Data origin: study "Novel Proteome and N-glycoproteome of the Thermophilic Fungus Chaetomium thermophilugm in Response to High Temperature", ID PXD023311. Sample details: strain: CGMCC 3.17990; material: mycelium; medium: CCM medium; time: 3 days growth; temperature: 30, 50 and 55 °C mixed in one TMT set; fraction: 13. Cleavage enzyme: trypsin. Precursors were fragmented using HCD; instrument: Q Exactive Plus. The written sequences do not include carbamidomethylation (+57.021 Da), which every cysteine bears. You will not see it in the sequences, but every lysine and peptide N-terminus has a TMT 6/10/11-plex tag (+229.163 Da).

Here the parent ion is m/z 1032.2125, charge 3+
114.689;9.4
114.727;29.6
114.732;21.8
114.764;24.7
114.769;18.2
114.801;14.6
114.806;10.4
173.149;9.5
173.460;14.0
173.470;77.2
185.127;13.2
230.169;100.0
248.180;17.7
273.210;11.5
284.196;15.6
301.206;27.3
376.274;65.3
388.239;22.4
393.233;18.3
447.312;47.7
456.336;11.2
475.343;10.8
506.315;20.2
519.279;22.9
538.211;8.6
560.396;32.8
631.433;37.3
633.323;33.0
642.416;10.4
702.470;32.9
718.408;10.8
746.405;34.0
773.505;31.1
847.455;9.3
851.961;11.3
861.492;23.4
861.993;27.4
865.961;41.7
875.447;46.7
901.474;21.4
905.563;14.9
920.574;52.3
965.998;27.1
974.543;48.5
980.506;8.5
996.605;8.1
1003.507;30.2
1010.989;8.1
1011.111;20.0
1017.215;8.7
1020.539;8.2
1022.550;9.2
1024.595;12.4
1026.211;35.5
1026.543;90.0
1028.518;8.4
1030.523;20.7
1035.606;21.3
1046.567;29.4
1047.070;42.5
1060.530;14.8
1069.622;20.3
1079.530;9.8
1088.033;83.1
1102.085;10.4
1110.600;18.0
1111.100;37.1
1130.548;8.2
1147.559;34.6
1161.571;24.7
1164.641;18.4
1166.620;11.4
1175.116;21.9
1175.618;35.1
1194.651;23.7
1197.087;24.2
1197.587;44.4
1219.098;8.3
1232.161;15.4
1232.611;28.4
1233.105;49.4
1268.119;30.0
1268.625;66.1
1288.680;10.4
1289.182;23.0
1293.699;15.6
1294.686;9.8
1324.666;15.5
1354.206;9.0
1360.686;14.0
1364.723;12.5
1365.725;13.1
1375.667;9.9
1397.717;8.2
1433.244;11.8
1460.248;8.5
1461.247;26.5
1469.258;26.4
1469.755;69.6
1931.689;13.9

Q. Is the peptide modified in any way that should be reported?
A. No, nothing to report.

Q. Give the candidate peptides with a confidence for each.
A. ASMNLEQGSPEKAEEDFAAALAK (confidence 0.99)

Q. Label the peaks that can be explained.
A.
- 376.274: y1
- 447.312: y2
- 560.396: y3
- 631.433: y4
- 702.470: y5
- 773.505: y6
- 920.574: y7
- 1035.606: y8
- 1164.641: y9
- 1364.723: y11
- 861.492: y12 2+
- 974.543: y14 2+
- 1046.567: y16 2+
- 1110.600: y17 2+
- 1175.116: y18 2+
- 1288.680: y20 2+
- 1354.206: y21 2+
- 1397.717: y22 2+
- 301.206: b1
- 388.239: b2
- 519.279: b3
- 633.323: b4
- 746.405: b5
- 875.447: b6
- 1003.507: b7
- 1060.530: b8
- 1147.559: b9
- 865.961: b12 2+
- 901.474: b13 2+
- 965.998: b14 2+
- 1030.523: b15 2+
- 1088.033: b16 2+
- 1161.571: b17 2+
- 1197.087: b18 2+
- 1232.611: b19 2+
- 1268.119: b20 2+
- 1324.666: b21 2+
- 1102.085: y17-NH3 2+
- 1079.530: b16-NH3 2+
- 273.210: a1
- 718.408: a5
- 847.455: a6
- 1026.211: prec-H2O 3+
- 1026.543: prec-NH3 3+
- 185.127: internal AL
- 230.169: intact tag
- 861.993: y12 2+ 13C
- 1047.070: y16 2+ 13C
- 1111.100: y17 2+ 13C
- 1175.618: y18 2+ 13C
- 1197.587: b18 2+ 13C
- 1233.105: b19 2+ 13C
- 1268.625: b20 2+ 13C
- 1289.182: y20 2+ 13C
- 1365.725: y11 13C

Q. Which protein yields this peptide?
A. Mitochondrial import receptor subunit-like protein (CTHT_0062880, G0SE88, Chaetomium thermophilum), residues 376 to 398.

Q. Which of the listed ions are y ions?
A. y1, y2, y3, y4, y5, y6, y7, y8, y9, y11, y12, y14, y16, y17, y18, y20, y21 and y22.

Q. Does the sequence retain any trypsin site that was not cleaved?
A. 1, located after K12.

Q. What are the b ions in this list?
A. b1, b2, b3, b4, b5, b6, b7, b8, b9, b12, b13, b14, b15, b16, b17, b18, b19, b20 and b21.